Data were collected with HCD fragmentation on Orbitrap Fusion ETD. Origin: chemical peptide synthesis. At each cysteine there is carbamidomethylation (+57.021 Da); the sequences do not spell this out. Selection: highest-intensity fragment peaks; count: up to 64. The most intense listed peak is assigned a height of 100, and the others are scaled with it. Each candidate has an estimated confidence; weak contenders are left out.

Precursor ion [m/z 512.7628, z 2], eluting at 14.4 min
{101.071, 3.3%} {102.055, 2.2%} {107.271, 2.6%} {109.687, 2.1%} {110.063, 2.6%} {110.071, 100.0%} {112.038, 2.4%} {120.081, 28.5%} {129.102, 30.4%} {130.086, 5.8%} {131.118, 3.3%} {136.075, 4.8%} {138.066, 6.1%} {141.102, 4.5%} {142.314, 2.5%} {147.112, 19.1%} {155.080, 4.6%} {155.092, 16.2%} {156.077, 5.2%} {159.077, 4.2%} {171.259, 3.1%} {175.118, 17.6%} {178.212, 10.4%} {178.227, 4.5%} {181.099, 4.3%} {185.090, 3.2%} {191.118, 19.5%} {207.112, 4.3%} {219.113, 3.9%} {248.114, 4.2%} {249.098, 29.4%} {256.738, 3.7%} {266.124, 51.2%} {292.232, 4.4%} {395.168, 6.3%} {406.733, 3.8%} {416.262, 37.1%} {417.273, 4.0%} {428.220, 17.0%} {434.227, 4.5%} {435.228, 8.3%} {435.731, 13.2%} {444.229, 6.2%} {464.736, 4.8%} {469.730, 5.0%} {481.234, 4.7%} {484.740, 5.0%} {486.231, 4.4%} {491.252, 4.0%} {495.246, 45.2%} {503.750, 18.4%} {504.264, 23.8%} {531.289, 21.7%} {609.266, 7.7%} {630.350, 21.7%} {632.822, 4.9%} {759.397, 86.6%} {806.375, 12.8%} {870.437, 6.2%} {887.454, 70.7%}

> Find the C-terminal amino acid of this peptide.
It is arginine (R).

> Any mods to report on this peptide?
Negative.

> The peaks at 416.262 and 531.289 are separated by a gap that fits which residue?
The gap is 115.027, which matches aspartate (D), residue mass 115.027.

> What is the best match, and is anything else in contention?
HQEVDGALR
Confidence: very strong

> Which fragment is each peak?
{"immonium H": 110.071, "y7": 759.397, "y8": 887.454, "b2": 266.124, "y4": 416.262, "b2-NH3": 249.098, "y6": 630.350, "y5": 531.289, "precursor-H2O++": 503.750, "y1": 175.118, "y8-H2O++": 435.228, "b5": 609.266, "b3": 395.168, "y8++": 444.229, "y8-NH3": 870.437, "b2-H2O": 248.114, "y4 iso1": 417.273, "immonium Q": 101.071, "immonium E": 102.055}

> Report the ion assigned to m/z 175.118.
At m/z 175.118 the ion is y1, which denotes the last residue (R), charge 1+.

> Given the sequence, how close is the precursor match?
Taking 512.7622 as the calculated m/z, the error equals +1.3 ppm.